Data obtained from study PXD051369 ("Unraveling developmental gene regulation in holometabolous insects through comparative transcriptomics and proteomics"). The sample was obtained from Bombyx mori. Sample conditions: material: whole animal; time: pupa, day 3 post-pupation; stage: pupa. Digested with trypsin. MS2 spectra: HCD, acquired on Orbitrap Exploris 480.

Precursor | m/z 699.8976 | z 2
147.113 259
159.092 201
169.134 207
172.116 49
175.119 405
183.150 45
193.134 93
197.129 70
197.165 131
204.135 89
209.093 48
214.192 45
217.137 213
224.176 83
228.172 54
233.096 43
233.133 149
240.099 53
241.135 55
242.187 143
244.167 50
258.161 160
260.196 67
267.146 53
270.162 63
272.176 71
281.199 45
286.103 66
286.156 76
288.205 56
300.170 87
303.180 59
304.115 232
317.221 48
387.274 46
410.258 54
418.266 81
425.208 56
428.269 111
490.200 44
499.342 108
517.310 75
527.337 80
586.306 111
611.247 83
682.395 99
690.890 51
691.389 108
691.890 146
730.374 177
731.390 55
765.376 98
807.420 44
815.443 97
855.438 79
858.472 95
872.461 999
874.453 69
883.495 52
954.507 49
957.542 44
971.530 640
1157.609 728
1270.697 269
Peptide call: KLWVGNGQEIVR
Match probability: 99%
PTMs: none; Formula: C63H103N19O17; Theoretical neutral mass: 1397.7779 Da; Matched intensity: 59%; Peptide ends: one end was not made by the enzyme; Residues the ladder does not order: N6-Q8, I10-V11
Peak annotations:
147.113 259 unknown
159.092 201 immonium W
169.134 207 unknown
172.116 49 unknown
175.119 405 y1
183.150 45 unknown
193.134 93 unknown
197.129 70 unknown
197.165 131 unknown
204.135 89 unknown
209.093 48 unknown
214.192 45 a2
217.137 213 unknown
224.176 83 b2-18
228.172 54 unknown
233.096 43 unknown
233.133 149 unknown
240.099 53 unknown
241.135 55 unknown
242.187 143 b2
244.167 50 unknown
258.161 160 WV-28 internal
260.196 67 unknown
267.146 53 unknown
270.162 63 unknown
272.176 71 LW-28 internal
281.199 45 unknown
286.103 66 unknown
286.156 76 WV internal
288.205 56 unknown
300.170 87 LW internal
303.180 59 unknown
304.115 232 unknown
317.221 48 unknown
387.274 46 y3
410.258 54 b3-18
418.266 81 unknown
425.208 56 unknown
428.269 111 b3
490.200 44 unknown
499.342 108 a4
517.310 75 unknown
527.337 80 b4
586.306 111 unknown
611.247 83 unknown
682.395 99 unknown
690.890 51 prec-18^2
691.389 108 prec-17^2
691.890 146 prec-17^2 iso1
730.374 177 unknown
731.390 55 unknown
765.376 98 unknown
807.420 44 unknown
815.443 97 y7
855.438 79 y8-17
858.472 95 unknown
872.461 999 y8
874.453 69 unknown
883.495 52 b8
954.507 49 y9-17
957.542 44 unknown
971.530 640 y9
1157.609 728 y10
1270.697 269 y11